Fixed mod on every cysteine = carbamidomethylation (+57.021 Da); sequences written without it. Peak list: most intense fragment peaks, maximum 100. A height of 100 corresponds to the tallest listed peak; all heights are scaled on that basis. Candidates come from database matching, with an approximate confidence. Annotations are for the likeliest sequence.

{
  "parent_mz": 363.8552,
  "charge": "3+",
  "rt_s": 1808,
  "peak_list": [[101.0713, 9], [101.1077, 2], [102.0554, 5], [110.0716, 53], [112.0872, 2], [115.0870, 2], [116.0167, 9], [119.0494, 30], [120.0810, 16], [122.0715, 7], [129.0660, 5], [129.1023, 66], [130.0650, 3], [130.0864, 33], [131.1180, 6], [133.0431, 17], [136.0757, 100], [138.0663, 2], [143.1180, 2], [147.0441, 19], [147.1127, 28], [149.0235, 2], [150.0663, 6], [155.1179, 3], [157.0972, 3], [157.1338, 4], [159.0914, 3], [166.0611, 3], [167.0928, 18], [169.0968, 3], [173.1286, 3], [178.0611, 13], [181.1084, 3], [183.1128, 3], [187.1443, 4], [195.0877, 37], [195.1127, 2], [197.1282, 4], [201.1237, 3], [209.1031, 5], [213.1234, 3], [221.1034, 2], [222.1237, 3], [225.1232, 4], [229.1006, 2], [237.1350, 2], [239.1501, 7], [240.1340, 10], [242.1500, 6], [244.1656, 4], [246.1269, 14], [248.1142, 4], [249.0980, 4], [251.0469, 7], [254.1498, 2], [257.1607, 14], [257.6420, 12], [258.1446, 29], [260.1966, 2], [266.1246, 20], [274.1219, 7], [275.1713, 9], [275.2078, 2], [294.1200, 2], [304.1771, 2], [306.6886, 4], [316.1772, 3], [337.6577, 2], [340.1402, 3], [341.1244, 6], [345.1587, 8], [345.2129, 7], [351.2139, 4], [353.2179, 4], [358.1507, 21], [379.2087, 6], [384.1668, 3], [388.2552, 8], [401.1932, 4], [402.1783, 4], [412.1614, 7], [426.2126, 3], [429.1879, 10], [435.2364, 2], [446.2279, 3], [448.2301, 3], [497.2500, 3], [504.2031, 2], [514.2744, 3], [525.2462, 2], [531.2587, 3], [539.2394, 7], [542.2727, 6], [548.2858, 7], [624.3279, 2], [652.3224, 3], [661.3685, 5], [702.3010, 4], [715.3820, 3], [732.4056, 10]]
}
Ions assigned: imm. Q = 101.07, imm. K = 101.11, imm. H = 110.07, y1-H2O+ = 129.10, y1-NH3+ = 130.09, imm. C(cam) = 133.04, imm. Y = 136.08, y1+ = 147.11, y2-H2O+ = 257.16, y2-NH3+ = 258.14, int GHA = 266.12, y2+ = 275.17, b3-H2O+ = 340.14, int ALC = 345.16, b3+ = 358.15, int GHAL = 379.21, y3+ = 388.26, a4+ = 401.19, int CLQ = 402.18, b4+ = 429.19, y7++ = 435.24, a5+ = 514.27, y4-NH3+ = 531.26, b5+ = 542.27, y4+ = 548.29, y5+ = 661.37, b6+ = 702.30, y6-NH3+ = 715.38, y6+ = 732.41
Assignment: YGHALCLQK
Certainty: 0.99
Error: +0.1 ppm
Bonds covered: 7 of 8
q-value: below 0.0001
Source protein: Uveal autoantigen with coiled-coil domains and ankyrin repeats (Uaca, Q8CGB3)
Position in protein: 113-121
Species: Mus musculus
Observed mass: 1088.544 Da

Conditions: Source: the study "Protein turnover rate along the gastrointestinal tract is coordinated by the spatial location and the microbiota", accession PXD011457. The material is from Mus musculus. Sample details: fraction: SAX fraction pH 11. The protein sample was treated with trypsin for digestion. Which fragmentation method? HCD.